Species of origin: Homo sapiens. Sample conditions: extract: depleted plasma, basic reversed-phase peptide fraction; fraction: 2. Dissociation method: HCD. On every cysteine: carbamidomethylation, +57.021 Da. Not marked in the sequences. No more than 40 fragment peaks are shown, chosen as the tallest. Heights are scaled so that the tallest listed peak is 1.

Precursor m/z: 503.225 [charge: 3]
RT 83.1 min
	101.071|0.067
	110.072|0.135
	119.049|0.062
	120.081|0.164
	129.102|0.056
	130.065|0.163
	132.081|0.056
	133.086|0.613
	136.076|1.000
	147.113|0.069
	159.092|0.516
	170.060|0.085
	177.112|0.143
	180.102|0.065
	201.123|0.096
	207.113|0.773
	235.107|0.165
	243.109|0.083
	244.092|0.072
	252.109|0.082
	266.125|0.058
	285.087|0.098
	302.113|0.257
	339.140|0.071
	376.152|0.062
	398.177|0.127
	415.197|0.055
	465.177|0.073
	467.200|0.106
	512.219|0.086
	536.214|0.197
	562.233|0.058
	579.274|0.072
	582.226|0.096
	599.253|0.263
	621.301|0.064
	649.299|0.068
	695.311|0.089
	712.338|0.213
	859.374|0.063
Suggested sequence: AYWDIM(+15.99)ISNHQN - 0.99
Modifications: oxidation on M6; Calculated monoisotopic mass: 1506.6562 Da; Explained intensity: 75%; Residues whose order the peaks leave open: A1-Y2, W3-D4, H10-N12
Annotation: 101.071 [imm(Q)], 110.072 [imm(H)], 136.076 [imm(Y)], 159.092 [imm(W)], 201.123 [internal IS], 207.113 [a2], 235.107 [b2], 243.109 [y2-18], 244.092 [y2-17], 252.109 [internal NH], 266.125 [internal HQ], 302.113 [internal WD], 339.140 [internal SNH], 376.152 [internal DIM(+15.99)], 398.177 [y3], 415.197 [internal WDI], 465.177 [internal YWD], 467.200 [internal SNHQ], 512.219 [y4], 536.214 [b4], 562.233 [internal WDIM(+15.99)], 582.226 [y5-17], 599.253 [y5], 621.301 [a5], 649.299 [b5], 695.311 [y6-17], 712.338 [y6], 859.374 [y7]